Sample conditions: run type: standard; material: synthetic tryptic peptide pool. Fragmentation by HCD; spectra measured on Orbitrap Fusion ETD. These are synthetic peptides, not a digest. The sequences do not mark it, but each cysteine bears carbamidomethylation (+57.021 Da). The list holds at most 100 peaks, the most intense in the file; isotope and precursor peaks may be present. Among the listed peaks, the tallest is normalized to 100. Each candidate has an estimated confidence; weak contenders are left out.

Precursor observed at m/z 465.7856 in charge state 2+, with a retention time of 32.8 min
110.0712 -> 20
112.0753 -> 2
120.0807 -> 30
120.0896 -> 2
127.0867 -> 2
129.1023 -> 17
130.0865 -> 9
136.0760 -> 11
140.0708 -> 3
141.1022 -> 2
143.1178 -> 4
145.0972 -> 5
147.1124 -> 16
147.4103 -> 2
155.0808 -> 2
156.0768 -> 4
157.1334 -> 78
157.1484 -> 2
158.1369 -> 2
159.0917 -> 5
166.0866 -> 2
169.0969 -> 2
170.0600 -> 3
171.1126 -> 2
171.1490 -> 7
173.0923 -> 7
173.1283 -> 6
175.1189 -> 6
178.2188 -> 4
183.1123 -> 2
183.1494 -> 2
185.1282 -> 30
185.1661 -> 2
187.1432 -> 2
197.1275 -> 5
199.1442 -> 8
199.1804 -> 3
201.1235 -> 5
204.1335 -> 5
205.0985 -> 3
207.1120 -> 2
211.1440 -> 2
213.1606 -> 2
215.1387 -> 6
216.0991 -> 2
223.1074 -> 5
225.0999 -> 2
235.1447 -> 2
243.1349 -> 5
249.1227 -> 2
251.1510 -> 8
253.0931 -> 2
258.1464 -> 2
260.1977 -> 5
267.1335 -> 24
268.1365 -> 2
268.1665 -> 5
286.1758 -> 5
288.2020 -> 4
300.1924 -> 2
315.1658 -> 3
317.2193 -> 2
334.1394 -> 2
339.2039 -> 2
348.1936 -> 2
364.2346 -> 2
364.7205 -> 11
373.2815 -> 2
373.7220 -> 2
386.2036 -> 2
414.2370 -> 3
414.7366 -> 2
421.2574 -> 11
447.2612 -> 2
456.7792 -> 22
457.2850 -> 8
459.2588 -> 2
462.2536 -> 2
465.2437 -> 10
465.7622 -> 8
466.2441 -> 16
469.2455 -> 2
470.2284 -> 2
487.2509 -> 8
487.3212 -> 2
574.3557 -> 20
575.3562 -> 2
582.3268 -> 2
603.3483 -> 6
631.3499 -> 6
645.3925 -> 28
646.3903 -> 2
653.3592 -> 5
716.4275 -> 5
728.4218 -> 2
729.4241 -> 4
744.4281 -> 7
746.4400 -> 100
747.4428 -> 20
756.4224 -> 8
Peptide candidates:
1) ALTASNLLK (confident)
PTMs: none
Formula: C41H75N11O13
Calculated mass: 929.5546 Da
Precursor mass error: +2.2 ppm
Intensity explained: 58%
Bonds covered: 7 of 8
Neutral mass: 929.557 Da
Cleavage: one end was not made by the enzyme
Order not fixed by the main ion series: A1-L2
Matched peaks:
129.1023 → y(1)-H2O+
130.0865 → y(1)-NH3+
145.0972 → int. TA-CO
147.1124 → y(1)+
155.0808 → int. TA-H2O
157.1334 → a(2)+
158.1369 → a(2)+ M+1
173.0923 → int. TA
185.1282 → b(2)+
187.1432 → int. LT-CO
197.1275 → int. LT-H2O
215.1387 → int. LT
260.1977 → y(2)+
268.1665 → b(3)-H2O+
286.1758 → b(3)+
315.1658 → int. SNL
339.2039 → b(4)-H2O+
364.7205 → y(7)-H2O++
373.2815 → y(3)+
373.7220 → y(7)++
386.2036 → int. ASNL
421.2574 → y(8)-H2O++
456.7792 → p-H2O++
457.2850 → p-H2O++ M+1
487.3212 → y(4)+
574.3557 → y(5)+
575.3562 → y(5)+ M+1
645.3925 → y(6)+
646.3903 → y(6)+ M+1
653.3592 → b(7)-H2O+
728.4218 → y(7)-H2O+
746.4400 → y(7)+
747.4428 → y(7)+ M+1